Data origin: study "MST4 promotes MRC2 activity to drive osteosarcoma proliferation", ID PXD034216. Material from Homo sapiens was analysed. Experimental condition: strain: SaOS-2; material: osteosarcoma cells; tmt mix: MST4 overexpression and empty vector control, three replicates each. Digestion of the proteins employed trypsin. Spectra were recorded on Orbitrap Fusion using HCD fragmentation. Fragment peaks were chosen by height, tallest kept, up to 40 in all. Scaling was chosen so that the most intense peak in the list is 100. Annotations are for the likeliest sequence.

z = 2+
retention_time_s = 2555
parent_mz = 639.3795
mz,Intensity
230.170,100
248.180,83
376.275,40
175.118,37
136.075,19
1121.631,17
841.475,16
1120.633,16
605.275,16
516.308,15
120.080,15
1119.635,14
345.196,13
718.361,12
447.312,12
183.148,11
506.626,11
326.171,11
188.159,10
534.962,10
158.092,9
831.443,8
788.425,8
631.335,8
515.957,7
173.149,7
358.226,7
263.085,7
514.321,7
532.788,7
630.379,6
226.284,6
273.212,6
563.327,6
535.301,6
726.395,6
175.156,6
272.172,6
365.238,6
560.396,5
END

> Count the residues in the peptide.
The peptide is 7 residues long.

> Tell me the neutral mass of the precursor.
1276.744 Da [(m/z − 1.00728) × 2].

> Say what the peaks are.
230.170 [whole tag], 345.196 [b1], 376.275 [y1], 447.312 [y2], 560.396 [y3], 605.275 [b3], 630.379 [p-18(2+)], 718.361 [b4], 831.443 [b5]

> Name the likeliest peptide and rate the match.
(tmt)-DMEIIAK(tmt)
Assignment confidence: 95%

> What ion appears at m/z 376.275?
m/z 376.275 = y1; the last residue (K), charge 1+.